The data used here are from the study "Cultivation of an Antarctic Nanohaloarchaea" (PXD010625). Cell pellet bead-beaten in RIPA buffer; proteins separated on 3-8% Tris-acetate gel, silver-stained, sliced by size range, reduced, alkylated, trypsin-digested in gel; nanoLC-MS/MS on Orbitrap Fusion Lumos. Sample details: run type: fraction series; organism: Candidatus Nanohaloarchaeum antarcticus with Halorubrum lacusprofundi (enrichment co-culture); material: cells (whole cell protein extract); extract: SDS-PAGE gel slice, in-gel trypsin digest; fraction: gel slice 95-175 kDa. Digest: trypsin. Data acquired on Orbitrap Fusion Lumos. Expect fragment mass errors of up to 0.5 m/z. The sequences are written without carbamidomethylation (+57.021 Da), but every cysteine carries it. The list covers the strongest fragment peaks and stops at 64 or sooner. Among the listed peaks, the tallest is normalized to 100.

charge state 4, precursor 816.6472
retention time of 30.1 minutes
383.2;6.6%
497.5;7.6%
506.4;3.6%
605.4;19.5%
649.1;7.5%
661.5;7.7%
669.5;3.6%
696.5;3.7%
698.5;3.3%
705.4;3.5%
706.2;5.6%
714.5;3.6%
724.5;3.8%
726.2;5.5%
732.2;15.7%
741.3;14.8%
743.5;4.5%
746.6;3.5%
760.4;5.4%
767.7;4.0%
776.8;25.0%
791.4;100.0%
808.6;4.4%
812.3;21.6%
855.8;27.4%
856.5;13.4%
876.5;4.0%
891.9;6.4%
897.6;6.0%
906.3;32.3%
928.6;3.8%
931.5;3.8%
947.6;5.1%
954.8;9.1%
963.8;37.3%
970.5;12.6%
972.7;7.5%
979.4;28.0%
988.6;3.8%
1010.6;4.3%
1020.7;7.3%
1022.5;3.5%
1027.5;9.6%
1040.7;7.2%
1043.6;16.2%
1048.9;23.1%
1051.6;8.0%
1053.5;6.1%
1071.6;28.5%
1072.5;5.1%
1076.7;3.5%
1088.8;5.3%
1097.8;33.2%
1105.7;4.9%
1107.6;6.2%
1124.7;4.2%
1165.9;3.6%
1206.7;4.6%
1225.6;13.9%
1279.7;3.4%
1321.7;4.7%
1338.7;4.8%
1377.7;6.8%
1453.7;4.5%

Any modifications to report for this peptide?
Yes, it has acetylation on the N-terminus.

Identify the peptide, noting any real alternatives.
{"(+42.01)-ASEPTRGDNTPGLDTSAAALGHERPDVPAYR": "very high"}

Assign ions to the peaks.
- 506.4: y4+
- 605.4: y5+
- 705.4: y12++
- 741.3: b7+ or y13++
- 776.8: y14++
- 855.8: y16++
- 856.5: b8+
- 906.3: y17++
- 954.8: y18-H2O++
- 963.8: y18++
- 970.5: b9+
- 1043.6: a10+
- 1048.9: y20++
- 1053.5: b10-H2O+
- 1071.6: b10+
- 1072.5: b10+ M+1
- 1225.6: b12+
- 1279.7: y11-NH3+
- 1338.7: b13+
- 1453.7: b14+

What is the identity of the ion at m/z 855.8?
The ion at m/z 855.8 is y16++, corresponding to the last 16 residues (SAAALGHERPDVPAYR), charge 2+.